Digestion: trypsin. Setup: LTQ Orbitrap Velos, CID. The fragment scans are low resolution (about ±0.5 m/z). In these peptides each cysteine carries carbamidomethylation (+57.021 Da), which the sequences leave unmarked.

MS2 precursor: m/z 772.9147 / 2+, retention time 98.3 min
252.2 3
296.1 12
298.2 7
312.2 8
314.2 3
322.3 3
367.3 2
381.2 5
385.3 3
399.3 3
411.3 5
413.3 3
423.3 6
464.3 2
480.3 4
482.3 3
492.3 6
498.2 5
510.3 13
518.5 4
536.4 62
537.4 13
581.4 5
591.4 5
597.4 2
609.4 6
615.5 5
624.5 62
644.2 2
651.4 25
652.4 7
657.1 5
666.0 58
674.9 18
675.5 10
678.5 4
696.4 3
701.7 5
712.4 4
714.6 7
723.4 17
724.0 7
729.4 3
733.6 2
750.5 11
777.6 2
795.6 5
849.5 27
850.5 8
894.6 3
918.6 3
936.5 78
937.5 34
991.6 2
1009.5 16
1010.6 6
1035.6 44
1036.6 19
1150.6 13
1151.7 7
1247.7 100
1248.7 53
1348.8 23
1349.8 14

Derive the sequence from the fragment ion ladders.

The precursor is at m/z 772.9147, its charge is 2+, and its neutral mass is 1543.815 Da.

y ladder (C-terminus first), start = water + proton (19.018):
y2 322.3: +303.3 = a gap that may be F + R, or M(+15.99) + R (this step gives no order)
y3 423.3: +101.0 = T
y4 536.4: +113.1 = L/I
y5 651.4: +115.0 = D
y6 750.5: +99.1 = V
y7 849.5: +99.0 = V
y8 936.5: +87.0 = S
y9 1035.6: +99.1 = V
y10 1150.6: +115.0 = D
y11 1247.7: +97.1 = P
y12 1348.8: +101.1 = T
Beyond the last y ion, up to the whole peptide (MH+): 196.0 = a gap that may be P + V (this step gives no order)

b ladder, starting at 1.007 for a proton, read from the N-terminus:
b? 298.2: +297.2 = a gap that may be C(+57.02) + H (this step gives no order)
b? 510.3: +212.1 = a gap that may be D + P, or L/I + V (this step gives no order)
b? 609.4: +99.1 = V
b? 696.4: +87.0 = S
b? 795.6: +99.2 = V
b? 894.6: +99.0 = V
b? 1009.5: +114.9 = D

The steps fix {196.0}TPDVSVVDLT{303.3}, where a mass stands for residues that they leave open. L is written for L/I.

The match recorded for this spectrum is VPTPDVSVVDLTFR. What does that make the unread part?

- VP: calculated 196.121, observed 196.0
- FR: calculated 303.170, observed 303.3
Whole peptide: calculated 1543.825 Da, measured 1543.815.

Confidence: 99%
Assigned peaks:
298.2,b3
322.3,y2
367.3,a4
423.3,y3
482.3,a5
492.3,b5-H2O
510.3,b5
536.4,y4
537.4,y4 13C
581.4,a6
591.4,b6-H2O
609.4,b6
624.5,y11++
651.4,y5
652.4,y5 13C
666.0,y12-H2O++
674.9,y12++
678.5,b7-H2O
696.4,b7
723.4,y13++
750.5,y6
777.6,b8-H2O
795.6,b8
849.5,y7
850.5,y7 13C
894.6,b9
918.6,y8-H2O
936.5,y8
937.5,y8 13C
991.6,b10-H2O
1009.5,b10
1010.6,b10 13C
1035.6,y9
1036.6,y9 13C
1150.6,y10
1151.7,y10 13C
1247.7,y11
1248.7,y11 13C
1348.8,y12
1349.8,y12 13C